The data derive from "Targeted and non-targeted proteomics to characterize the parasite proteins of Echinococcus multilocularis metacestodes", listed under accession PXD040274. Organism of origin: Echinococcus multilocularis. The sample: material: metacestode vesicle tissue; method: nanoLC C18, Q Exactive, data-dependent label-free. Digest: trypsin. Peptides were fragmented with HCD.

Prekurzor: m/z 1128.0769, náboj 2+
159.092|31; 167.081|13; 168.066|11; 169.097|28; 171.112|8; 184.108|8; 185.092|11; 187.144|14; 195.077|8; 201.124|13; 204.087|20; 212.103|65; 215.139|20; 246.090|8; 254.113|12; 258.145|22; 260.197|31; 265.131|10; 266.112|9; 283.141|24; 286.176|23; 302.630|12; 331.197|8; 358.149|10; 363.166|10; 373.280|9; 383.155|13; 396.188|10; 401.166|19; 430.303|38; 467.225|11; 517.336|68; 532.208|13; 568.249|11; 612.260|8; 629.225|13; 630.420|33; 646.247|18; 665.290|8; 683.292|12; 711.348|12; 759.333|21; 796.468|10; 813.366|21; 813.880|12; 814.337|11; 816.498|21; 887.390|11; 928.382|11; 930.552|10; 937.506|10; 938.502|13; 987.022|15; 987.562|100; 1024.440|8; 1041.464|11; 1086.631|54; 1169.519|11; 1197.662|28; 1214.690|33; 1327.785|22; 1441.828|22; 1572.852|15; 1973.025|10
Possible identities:
1) APNPSSEMNLQVGNWLSGLIK, probability 0.99
Modified residues: none
Elemental formula: C99H159N27O31S
Theoretical neutral mass: 2254.1416 Da
Precursor error: -1.0 ppm
Cleavages seen: 17 of 20
Taxon: Echinococcus multilocularis
Precursor neutral mass: 2254.139 Da
Residues whose order the peaks leave open: A1-P2, S6-E7, I20-K21
Ions assigned: 159.092 [imm W]; 167.081 [int. PS-18]; 169.097 [b2]; 171.112 [int. GL]; 184.108 [int. PN-28]; 185.092 [int. PS]; 201.124 [int. LS]; 212.103 [int. PN]; 246.090 [int. MN]; 258.145 [int. LSG]; 260.197 [y2]; 265.131 [b3-18]; 266.112 [b3-17]; 283.141 [b3]; 358.149 [int. GNW]; 363.166 [b4-17]; 373.280 [y3]; 396.188 [int. PNPS]; 401.166 [int. PSSE]; 430.303 [y4]; 467.225 [b5]; 517.336 [y5]; 532.208 [int. PSSEM]; 612.260 [int. PNPSSE]; 630.420 [y6]; 646.247 [int. PSSEMN]; 665.290 [b7-18]; 683.292 [b7]; 814.337 [b8]; 816.498 [y7]; 928.382 [b9]; 930.552 [y8]; 938.502 [y17^2]; 987.022 [y18^2]; 987.562 [y9]; 1024.440 [b10-17]; 1041.464 [b10]; 1086.631 [y10]; 1169.519 [b11]; 1197.662 [y11-17]; 1214.690 [y11]; 1327.785 [y12]; 1441.828 [y13]; 1572.852 [y14]; 1973.025 [y18]